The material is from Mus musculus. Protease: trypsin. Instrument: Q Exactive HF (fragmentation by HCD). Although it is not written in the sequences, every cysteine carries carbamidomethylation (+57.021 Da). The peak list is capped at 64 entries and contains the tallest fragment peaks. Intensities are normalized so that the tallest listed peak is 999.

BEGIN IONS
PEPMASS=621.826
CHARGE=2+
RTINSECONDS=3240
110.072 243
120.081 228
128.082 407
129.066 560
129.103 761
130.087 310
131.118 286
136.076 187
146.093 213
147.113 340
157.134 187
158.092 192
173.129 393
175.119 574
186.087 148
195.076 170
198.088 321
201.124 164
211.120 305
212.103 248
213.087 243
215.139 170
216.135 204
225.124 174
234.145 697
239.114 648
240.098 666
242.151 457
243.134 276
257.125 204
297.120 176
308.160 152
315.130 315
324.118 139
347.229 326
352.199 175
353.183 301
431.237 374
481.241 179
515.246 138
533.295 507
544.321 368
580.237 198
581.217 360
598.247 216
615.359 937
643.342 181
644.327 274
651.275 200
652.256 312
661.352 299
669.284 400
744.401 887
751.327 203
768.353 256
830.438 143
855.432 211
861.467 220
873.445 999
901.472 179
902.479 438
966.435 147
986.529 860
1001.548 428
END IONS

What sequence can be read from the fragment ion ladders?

Neutral precursor mass: 1241.637 Da, from m/z 621.826 at charge 2+.

The y ladder begins at 19.018 (water plus a proton) and is read from the C-terminus:
y1 175.119: +156.101 = R
y 431.237: +256.118 = a gap consistent with Q + Q
y 544.321: +113.084 = L/I
y 615.359: +71.038 = A
y 744.401: +129.042 = E
y 873.445: +129.044 = E
y 986.529: +113.084 = L/I
From the last y ion to the intact peptide (MH+): 256.12 = a gap consistent with Q + Q

That gives [gap 256.12]LEEAL[gap 256.118]R; these steps do not settle the rest. L = Leu or Ile.

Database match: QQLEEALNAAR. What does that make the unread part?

The gap of 256.12 is QQ, calculated 256.117.
The gap of 256.118 is NAA, calculated 256.117.
Calculated mass 1241.636 Da; observed 1241.637 Da.

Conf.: 99%
Fragment assignments:
* 175.119 = y1
* 431.237 = y4
* 544.321 = y5
* 615.359 = y6
* 744.401 = y7
* 873.445 = y8
* 986.529 = y9
* 257.125 = b2
* 158.092 = y1-NH3
* 855.432 = y8-H2O
* 239.114 = b2-H2O
* 240.098 = b2-NH3
* 352.199 = b3-H2O
* 353.183 = b3-NH3
* 481.241 = b4-H2O